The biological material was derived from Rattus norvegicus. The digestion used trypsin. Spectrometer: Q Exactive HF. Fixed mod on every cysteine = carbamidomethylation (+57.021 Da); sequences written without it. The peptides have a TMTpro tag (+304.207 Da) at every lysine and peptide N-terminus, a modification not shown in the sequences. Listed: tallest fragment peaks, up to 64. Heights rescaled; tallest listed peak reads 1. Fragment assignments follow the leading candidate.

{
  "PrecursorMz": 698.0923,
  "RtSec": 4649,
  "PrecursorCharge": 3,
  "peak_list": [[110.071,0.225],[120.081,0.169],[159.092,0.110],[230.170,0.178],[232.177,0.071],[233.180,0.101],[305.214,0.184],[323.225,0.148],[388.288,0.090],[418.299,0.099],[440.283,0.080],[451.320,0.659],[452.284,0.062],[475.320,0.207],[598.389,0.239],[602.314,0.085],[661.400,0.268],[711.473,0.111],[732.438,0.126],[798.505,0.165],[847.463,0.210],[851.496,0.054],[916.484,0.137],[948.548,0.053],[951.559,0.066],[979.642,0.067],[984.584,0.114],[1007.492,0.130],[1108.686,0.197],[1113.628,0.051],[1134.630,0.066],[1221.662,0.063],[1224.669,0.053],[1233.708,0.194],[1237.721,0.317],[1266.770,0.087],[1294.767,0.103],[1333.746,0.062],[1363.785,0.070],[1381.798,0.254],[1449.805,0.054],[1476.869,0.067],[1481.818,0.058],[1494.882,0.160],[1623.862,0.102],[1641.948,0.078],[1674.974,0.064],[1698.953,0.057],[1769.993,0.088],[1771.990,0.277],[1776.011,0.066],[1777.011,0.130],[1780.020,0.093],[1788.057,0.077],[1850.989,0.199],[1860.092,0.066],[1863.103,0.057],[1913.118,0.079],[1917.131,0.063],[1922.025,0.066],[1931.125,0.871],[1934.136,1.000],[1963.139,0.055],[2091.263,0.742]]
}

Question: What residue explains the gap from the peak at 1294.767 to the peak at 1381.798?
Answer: Observed difference: 87.031. Matching residue: serine (S). Residue mass: 87.032.

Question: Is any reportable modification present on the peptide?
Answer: Nope.

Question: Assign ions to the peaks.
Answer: 120.081 [immonium F], 159.092 [immonium W], 305.214 [intact tag], 418.299 [b1], 451.320 [y1], 598.389 [y2], 711.473 [y3], 798.505 [y4], 979.642 [b3], 984.584 [y5], 1108.686 [b4], 1113.628 [y6], 1224.669 [y7-H2O], 1266.770 [a5], 1294.767 [b5], 1363.785 [b6-H2O], 1381.798 [b6], 1476.869 [b7-H2O], 1494.882 [b7], 1641.948 [b8], 1674.974 [y8]

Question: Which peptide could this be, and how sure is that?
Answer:
#1 LKEEWSLFK [99%]

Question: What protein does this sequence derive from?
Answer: Afadin- and alpha-actinin-binding protein (Ssx2ip, Q8CGZ2), residues 433 to 441.

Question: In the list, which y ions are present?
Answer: y1, y2, y3, y4, y5, y6 and y8.

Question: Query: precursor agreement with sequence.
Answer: Calculated m/z: 698.0923; error: 0.0 ppm.

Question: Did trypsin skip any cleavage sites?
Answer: 1: after K2.